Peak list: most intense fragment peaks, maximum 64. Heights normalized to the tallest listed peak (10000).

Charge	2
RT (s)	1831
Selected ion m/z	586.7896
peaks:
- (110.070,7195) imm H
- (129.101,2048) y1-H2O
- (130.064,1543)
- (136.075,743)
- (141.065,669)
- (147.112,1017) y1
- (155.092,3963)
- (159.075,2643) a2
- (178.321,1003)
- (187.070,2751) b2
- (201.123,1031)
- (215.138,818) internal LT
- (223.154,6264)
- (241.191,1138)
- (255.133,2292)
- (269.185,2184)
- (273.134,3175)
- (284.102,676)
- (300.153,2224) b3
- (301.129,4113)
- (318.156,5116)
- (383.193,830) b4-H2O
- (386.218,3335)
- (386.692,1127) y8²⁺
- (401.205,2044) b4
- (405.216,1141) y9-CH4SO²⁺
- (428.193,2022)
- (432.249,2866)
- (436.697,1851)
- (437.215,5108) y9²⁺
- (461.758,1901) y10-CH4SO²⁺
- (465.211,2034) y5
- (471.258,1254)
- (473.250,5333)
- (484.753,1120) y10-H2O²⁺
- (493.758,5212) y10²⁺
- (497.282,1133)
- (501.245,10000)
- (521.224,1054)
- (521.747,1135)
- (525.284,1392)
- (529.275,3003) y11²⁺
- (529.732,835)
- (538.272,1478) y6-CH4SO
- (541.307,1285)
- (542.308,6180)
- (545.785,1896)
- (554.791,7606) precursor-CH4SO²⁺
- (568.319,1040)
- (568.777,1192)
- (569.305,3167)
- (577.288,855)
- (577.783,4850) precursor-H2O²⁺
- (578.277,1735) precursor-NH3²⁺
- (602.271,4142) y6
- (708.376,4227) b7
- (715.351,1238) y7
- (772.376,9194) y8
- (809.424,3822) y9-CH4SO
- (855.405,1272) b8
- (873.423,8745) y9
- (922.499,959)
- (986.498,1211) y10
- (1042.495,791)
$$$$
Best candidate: N(deam)ALTGLHM(ox)GGGK
Chance of being right: 0.98
Close rivals: none close
Mass error: -0.8 ppm
Explained intensity: 52%
Bond coverage: 9 of 11
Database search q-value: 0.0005
Neutral mass: 1171.565 Da
Order not fixed by the main ion series: none

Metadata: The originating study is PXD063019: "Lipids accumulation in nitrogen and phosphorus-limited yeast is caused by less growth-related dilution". The study's record names Yarrowia lipolytica and Rhodotorula toruloides. Conditions of this sample: strain: IFO0880; material: cells; method: label-free data-dependent acquisition, Orbitrap Fusion Lumos. Proteins were digested with trypsin. MS2 fragmentation method: HCD.